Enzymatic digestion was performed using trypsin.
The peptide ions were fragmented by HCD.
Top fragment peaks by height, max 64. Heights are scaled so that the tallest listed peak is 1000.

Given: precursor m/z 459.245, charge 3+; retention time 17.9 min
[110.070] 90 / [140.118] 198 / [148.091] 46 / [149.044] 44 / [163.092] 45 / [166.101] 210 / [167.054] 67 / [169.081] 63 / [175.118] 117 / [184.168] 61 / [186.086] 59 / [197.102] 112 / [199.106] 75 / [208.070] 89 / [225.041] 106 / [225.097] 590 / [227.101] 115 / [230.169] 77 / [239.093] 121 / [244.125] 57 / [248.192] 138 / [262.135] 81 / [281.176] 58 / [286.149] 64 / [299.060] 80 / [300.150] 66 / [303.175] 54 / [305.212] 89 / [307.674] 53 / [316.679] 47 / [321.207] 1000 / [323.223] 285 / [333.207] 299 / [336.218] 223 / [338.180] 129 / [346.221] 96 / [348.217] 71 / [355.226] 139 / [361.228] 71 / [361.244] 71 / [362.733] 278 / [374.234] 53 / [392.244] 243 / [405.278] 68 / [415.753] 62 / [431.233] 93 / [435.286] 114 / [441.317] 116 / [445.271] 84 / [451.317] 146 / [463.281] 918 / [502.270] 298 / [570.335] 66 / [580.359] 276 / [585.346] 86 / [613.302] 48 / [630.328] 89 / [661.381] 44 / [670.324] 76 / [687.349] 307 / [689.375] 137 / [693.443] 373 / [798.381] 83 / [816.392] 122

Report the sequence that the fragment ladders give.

A neutral mass of 1374.713 Da follows from the precursor at m/z 459.245 with charge 3+.

Start at 19.018 (water plus a proton) and follow the y series from the C-terminus:
y1 175.118: +156.100 = R
y2 303.175: +128.057 = Q
y3 431.233: +128.058 = Q
y4 502.270: +71.037 = A
y5 630.328: +128.058 = Q
y6 687.349: +57.021 = G
y7 816.392: +129.043 = E
Remainder from the last y ion to MH+: 559.33 = a gap (residues unknown)

b ions: N-terminus first, starting mass one proton (1.007):
b1 392.244: +391.237 = S with the terminal +304.21
b2 463.281: +71.037 = A
b4 689.375: +226.094 = a gap that fits E + P (order open)

The complement of y 816.392 lies 97.05 from b 463.281: P

This spectrum was matched to [TMTpro]-SAPEGQAQQR, which has a computed mass of 1374.718 Da.

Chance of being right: 99%
Peak labels: 175.12 = y1; 286.15 = y2-NH3; 303.18 = y2; 305.21 = intact tag; 392.24 = b1; 431.23 = y3; 435.29 = a2; 445.27 = b2-H2O; 463.28 = b2; 502.27 = y4; 613.30 = y5-NH3; 630.33 = y5; 661.38 = a4; 670.32 = y6-NH3; 687.35 = y6; 689.38 = b4; 798.38 = y7-H2O; 816.39 = y7